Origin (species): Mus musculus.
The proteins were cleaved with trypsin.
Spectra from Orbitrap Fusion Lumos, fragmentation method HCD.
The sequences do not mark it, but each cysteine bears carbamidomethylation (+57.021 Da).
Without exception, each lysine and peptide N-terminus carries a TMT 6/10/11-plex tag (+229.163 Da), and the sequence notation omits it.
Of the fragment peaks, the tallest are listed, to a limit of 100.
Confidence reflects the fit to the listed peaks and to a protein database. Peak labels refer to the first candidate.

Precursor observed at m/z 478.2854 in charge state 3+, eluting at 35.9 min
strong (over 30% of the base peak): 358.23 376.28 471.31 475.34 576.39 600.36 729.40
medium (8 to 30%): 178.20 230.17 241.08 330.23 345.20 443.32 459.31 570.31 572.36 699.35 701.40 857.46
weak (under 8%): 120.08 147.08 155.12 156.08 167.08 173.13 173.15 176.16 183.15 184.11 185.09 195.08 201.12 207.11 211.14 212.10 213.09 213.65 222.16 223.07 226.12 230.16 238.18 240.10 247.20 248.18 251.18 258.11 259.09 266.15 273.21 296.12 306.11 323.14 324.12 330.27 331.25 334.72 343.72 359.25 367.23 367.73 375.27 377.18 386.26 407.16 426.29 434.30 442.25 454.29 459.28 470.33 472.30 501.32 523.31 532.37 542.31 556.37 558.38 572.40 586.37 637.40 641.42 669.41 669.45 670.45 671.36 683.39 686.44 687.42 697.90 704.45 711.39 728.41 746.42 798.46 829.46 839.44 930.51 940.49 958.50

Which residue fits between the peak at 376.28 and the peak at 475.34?
The distance between the peaks is 99.06, which fits the residue mass of valine (V), 99.07.

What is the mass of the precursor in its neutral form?
That works out to 1431.834 Da: (m/z − 1.00728) × 3.

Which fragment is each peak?
ion	m/z
y1	376.28
b1	358.23
b3	600.36
b2	471.31
y2	475.34
b4	729.40
y3	576.39
whole tag	230.17
a2	443.32
a4	701.40
a1	330.23
b5	857.46
a3	572.36
int(EE-H2O)	241.08
y4-NH3	687.42
int(TV-CO)	173.13
int(EQ-H2O)	240.10
b6-H2O	940.49
a5	829.46
y4	704.45
b4-H2O	711.39
y3-H2O	558.38
b6	958.50
y4-H2O^2	343.72
int(EE)	259.09
y1-NH3	359.25
b2-NH3	454.29
y4-H2O	686.44
y2^2	238.18
b5-H2O	839.44
int(EQ)	258.11
a6	930.51
int(TV)	201.12

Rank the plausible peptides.
QIEEQTVK
Match confidence: 0.99
Next best: -

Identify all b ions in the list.
b1, b2, b3, b4, b5 and b6.

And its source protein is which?
Radixin (Rdx, P26043), residues 353 to 360.